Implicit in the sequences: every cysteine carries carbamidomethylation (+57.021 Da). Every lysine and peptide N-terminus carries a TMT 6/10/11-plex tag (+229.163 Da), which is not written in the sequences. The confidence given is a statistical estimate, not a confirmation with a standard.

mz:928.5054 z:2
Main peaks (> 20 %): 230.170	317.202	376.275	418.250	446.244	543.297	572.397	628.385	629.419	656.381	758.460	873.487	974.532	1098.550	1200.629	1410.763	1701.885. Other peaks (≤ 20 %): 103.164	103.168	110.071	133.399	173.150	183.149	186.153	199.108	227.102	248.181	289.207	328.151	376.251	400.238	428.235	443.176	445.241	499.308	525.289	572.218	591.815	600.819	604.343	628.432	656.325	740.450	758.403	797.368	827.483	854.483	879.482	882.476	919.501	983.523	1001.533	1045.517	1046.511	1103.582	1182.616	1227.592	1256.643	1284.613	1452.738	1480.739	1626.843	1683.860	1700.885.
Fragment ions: 376.275 (y1 +K), 572.397 (y3 +PV), 629.419 (y4 +G), 758.460 (y5 +E), 873.487 (y6 +N(deam)), 974.532 (y7 +T), 1103.582 (y8 +E), 1200.629 (y9 +P), 600.819 (y9++), 1410.763 (y11 +PI), 317.202 (b1 +S), 446.244 (b2 +E), 543.297 (b3 +P), 656.381 (b4 +I), 882.476 (b6 +PE), 983.523 (b7 +T), 1098.550 (b8 +N(deam)), 1227.592 (b9 +E), 1284.613 (b10 +G), 1480.739 (b12 +PV), 740.450 (y5-H2O), 1182.616 (y9-H2O), 591.815 (y9-H2O++), 428.235 (b2-H2O), 525.289 (b3-H2O), 289.207 (a1), 418.250 (a2), 628.385 (a4), 854.483 (a6), 1452.738 (a12), 919.501 (parent-H2O++), 199.108 (internal EP-CO), 227.102 (internal EP), 328.151 (internal PET), 443.176 (internal PETN(deam)), 572.218 (internal PETN(deam)E), 230.170 (whole tag)
Best match: SEPIPETN(deam)EGPVK 99%
Modified residues: deamidation on N8 | Calculated mass: 1854.9981 Da | Mass error: -1.0 ppm | Explained intensity: 89% | Backbone bonds with an ion: 11 of 12 | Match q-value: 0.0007 | Protein: Protein disulfide-isomerase A3 (Pdia3, P11598) | Location: 367-379 | Observed mass: 1854.996 Da | Stretches of unproven order: P11-V12

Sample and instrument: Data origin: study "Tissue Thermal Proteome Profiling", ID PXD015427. The material is from Rattus norvegicus. Proteins were digested with trypsin. Acquired on Q Exactive with HCD.